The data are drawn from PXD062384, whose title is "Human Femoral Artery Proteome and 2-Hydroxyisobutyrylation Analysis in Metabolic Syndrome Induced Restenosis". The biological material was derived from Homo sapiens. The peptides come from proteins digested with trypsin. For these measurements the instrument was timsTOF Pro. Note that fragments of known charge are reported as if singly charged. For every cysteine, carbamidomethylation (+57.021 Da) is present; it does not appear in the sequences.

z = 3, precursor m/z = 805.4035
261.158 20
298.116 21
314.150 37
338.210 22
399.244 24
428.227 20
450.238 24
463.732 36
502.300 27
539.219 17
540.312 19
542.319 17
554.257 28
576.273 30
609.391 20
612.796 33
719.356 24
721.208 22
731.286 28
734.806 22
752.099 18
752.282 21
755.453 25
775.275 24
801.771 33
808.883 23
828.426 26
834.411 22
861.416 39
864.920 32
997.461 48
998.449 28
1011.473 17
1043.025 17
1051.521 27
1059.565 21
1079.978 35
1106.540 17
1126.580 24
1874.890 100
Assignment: GQQLIFIFENNIYYCAHVGK, probability 60%
Observed mass: 2413.189 Da
Peak identities: 1874.890 -> y(15), 997.461 -> y(8), 314.150 -> b(3), 612.796 -> y(10)(2+), 502.300 -> internal-QLIF, 1059.565 -> b(9)-NH3, 540.312 -> b(5), 1106.540 -> y(18)-NH3(2+)